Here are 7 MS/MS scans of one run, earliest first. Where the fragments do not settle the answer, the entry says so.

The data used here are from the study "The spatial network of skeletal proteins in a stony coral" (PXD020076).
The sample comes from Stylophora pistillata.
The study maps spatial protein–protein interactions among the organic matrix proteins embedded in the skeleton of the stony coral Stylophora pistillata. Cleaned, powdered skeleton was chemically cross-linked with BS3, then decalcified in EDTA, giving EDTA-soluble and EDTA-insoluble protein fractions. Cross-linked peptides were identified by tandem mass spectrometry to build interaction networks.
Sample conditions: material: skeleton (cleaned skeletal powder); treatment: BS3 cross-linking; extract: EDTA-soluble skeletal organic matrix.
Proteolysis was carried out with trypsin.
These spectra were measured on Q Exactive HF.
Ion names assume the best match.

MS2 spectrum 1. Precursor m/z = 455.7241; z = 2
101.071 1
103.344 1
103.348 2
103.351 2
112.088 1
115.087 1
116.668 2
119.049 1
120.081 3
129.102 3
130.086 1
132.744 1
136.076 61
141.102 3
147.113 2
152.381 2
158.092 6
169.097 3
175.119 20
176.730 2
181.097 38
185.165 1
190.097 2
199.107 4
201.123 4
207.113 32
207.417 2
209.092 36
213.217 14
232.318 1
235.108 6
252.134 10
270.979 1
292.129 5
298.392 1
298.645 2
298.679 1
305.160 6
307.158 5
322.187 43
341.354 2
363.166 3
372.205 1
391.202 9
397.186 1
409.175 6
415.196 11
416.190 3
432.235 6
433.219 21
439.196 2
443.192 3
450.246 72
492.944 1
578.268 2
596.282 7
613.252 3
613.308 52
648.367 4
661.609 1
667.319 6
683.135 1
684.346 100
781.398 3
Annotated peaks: 175.119 is y1 | 322.187 is y2 | 450.246 is y3 | 613.308 is y4 | 307.158 is y4^2 | 684.346 is y5 | 781.398 is y6 | 391.202 is y6^2 | 158.092 is y1-NH3 | 305.160 is y2-NH3 | 432.235 is y3-H2O | 433.219 is y3-NH3 | 596.282 is y4-NH3 | 298.645 is y4-NH3^2 | 667.319 is y5-NH3 | 209.092 is b2-H2O | 443.192 is b4-H2O | 199.107 is a2 | 141.102 is PA-CO internal | 169.097 is PA internal | 207.113 is AY-CO internal | 235.108 is AY internal | 292.129 is YQ internal | 363.166 is AYQ internal | 439.196 is YQF internal | 101.071 is Q immonium | 112.088 is R-NH3 immonium | 120.081 is F immonium | 136.076 is Y immonium
Best match: EPAYQFR (confidence 98%)
Modifications: none | Calculated monoisotopic mass: 909.4345 Da | Cleavages seen: 6 of 6 | Protein match: Zona pellucida sperm-binding protein 2 (ZP2, A0A2B4RGS2) | Taxon: Stylophora pistillata | Neutral mass: 909.434 Da

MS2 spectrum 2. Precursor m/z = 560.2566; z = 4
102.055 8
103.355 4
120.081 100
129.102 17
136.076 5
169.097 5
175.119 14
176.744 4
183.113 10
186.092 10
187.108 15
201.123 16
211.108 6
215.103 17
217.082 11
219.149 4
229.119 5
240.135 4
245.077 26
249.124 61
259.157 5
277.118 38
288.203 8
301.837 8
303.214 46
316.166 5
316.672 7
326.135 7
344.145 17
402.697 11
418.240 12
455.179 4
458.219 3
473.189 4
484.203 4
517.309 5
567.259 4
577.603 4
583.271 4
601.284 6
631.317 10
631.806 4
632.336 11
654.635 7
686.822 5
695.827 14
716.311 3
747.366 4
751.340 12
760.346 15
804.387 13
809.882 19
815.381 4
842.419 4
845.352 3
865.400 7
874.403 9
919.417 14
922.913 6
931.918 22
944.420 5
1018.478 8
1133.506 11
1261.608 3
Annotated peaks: nothing assigned
Best match: no reliable match
Neutral mass: 2236.997 Da

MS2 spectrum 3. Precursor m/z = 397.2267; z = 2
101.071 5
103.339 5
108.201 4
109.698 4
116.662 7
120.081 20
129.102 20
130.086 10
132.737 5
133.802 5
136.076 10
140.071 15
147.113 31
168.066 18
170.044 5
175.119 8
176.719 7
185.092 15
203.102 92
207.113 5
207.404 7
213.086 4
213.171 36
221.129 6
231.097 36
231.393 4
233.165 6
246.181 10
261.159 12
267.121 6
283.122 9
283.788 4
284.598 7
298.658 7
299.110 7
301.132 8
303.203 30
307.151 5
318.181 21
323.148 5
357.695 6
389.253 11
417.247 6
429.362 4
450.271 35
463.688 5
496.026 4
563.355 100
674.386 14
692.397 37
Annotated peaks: 147.113 is y1 | 246.181 is y2 | 303.203 is y3 | 450.271 is y4 | 563.355 is y5 | 692.397 is y6 | 231.097 is b2 | 129.102 is y1-H2O | 130.086 is y1-NH3 | 674.386 is y6-H2O | 213.086 is b2-H2O | 203.102 is a2 | 233.165 is LF-CO internal | 261.159 is LF internal | 318.181 is LFG internal | 417.247 is LFGV internal | 120.081 is F immonium
Best match: TELFGVK (confidence 75%); TEIFGVK (confidence 25%)
Neutral mass: 792.439 Da

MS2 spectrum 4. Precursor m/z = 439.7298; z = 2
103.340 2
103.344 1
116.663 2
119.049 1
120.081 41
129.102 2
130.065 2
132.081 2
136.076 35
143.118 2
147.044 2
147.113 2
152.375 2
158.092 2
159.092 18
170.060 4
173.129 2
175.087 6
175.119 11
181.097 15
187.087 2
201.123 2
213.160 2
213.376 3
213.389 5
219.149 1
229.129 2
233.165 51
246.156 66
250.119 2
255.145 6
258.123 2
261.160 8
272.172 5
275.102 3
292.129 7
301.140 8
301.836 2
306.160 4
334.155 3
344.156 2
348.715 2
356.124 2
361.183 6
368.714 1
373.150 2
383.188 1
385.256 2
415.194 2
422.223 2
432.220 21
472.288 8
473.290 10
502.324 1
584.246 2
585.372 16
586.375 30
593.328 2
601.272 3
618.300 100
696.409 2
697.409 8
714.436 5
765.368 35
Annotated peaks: 175.119 is y1 | 246.156 is y2 | 361.183 is y3 | 432.220 is y4 | 618.300 is y5 | 765.368 is y6 | 383.188 is y6^2 | 261.160 is b2 | 158.092 is y1-NH3 | 229.129 is y2-NH3 | 344.156 is y3-NH3 | 415.194 is y4-NH3 | 601.272 is y5-NH3 | 301.140 is y5-NH3^2 | 233.165 is a2 | 258.123 is WA internal | 306.160 is FW-CO internal | 334.155 is FW internal | 373.150 is WAD internal | 120.081 is F immonium | 159.092 is W immonium
Best match: IFWADAR (confidence 95%)
Modifications: none | Calculated monoisotopic mass: 877.4446 Da | Cleavages seen: 6 of 6 | Neutral mass: 877.445 Da

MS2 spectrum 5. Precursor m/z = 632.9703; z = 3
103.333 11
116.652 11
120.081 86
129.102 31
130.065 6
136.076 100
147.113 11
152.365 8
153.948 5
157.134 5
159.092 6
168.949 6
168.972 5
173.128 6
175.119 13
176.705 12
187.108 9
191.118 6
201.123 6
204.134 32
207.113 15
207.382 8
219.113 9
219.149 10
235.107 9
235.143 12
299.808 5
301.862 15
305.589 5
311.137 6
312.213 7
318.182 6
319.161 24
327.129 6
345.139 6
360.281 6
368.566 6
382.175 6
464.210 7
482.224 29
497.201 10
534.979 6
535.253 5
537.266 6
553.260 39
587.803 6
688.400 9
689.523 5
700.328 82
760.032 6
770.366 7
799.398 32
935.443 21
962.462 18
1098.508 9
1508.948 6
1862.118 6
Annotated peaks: 147.113 is y1 | 204.134 is y2 | 319.161 is y3 | 482.224 is y4 | 553.260 is y5 | 700.328 is y6 | 799.398 is y7 | 962.462 is y8 | 935.443 is b8 | 1098.508 is b9 | 129.102 is y1-H2O | 187.108 is y2-NH3 | 464.210 is y4-H2O | 535.253 is y5-H2O | 770.366 is b7-H2O | 173.128 is TV-CO internal | 191.118 is FA-CO internal | 201.123 is TV internal | 207.113 is SF-CO internal | 219.113 is FA internal | 235.107 is SF internal | 311.137 is FY internal | 318.182 is VFA internal | 327.129 is DQT-H2O internal | 345.139 is DQT internal | 382.175 is FAY internal | 497.201 is FAYD internal | 120.081 is F immonium | 136.076 is Y immonium
Best match: EKDQTVSFYVFAYDGK (confidence 98%)
Modifications: none | Calculated monoisotopic mass: 1895.8941 Da | Cleavages seen: 8 of 15 | Protein match: Protocadherin Fat 4 (FAT4, A0A2B4T2G2) | Taxon: Stylophora pistillata | Neutral mass: 1895.889 Da

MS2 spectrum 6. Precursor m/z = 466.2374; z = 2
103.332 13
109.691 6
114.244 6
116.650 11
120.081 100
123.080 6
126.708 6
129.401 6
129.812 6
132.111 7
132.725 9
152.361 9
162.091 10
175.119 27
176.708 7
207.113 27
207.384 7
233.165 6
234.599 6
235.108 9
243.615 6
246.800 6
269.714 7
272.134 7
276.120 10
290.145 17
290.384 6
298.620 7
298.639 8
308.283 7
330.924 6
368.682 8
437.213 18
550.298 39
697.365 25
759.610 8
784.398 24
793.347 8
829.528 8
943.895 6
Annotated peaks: nothing assigned
Best match: no reliable match
Neutral mass: 930.460 Da

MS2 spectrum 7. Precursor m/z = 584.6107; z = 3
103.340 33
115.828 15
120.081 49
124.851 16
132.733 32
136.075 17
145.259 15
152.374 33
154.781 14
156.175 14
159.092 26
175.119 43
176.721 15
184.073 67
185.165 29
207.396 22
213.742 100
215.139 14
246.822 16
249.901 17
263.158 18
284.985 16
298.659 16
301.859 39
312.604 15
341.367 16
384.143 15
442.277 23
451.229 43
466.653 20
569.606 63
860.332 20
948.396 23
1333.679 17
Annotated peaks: nothing assigned
Best match: no peptide assigned
Neutral mass: 1750.810 Da